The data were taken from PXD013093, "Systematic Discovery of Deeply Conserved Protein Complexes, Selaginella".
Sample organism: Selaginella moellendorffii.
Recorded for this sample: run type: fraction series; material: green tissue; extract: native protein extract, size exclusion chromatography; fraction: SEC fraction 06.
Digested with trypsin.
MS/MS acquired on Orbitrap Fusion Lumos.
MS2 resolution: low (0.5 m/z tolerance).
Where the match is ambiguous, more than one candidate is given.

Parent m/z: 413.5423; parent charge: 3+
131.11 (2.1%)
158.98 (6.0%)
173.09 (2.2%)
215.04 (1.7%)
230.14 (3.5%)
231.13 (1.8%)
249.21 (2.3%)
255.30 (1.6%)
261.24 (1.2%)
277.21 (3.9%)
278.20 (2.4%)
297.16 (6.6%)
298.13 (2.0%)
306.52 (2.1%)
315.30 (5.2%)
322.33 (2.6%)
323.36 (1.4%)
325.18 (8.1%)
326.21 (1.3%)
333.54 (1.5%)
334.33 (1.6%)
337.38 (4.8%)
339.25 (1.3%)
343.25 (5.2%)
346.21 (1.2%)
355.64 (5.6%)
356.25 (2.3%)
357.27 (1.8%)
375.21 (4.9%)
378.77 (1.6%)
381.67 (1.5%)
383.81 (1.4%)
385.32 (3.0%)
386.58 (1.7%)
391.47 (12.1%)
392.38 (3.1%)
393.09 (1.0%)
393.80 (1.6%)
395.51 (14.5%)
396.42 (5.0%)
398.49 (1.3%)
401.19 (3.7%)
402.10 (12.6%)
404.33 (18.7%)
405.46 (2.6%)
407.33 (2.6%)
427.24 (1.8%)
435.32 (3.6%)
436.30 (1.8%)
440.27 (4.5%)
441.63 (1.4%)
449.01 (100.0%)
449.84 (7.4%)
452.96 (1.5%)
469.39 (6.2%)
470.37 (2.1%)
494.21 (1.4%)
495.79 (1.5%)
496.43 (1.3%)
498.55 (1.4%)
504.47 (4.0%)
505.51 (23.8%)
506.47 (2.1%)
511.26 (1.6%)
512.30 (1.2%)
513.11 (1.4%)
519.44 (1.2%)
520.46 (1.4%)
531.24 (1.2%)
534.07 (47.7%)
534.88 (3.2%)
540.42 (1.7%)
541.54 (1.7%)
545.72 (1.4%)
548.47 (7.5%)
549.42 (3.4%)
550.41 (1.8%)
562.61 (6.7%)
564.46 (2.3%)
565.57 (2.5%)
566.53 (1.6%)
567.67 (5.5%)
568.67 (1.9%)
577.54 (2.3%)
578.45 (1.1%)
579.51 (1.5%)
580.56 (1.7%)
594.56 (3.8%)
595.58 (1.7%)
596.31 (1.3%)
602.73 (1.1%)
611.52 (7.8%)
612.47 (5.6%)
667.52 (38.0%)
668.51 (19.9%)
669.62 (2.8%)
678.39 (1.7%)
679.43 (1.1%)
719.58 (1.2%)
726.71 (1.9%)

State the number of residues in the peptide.
Number of residues: 12.

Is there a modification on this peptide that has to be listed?
Negative.

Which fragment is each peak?
391.47,y7²⁺
449.01,y8²⁺
505.51,y9²⁺
534.07,y10²⁺
173.09,b2
230.14,b3
343.25,b4
325.18,b4-H2O

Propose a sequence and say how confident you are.
DGGIDAVIDHAR (99%)

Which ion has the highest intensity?
The peak at m/z 449.01 is the ion y8²⁺, which here means the last 8 residues (DAVIDHAR), charge 2+.

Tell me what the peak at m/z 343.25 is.
Peak at m/z 343.25, assigned b4: the first 4 residues (DGGI), charge 1+.

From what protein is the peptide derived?
PCI domain-containing protein (SELMODRAFT_231540, D8RHS0), residues 393 to 404.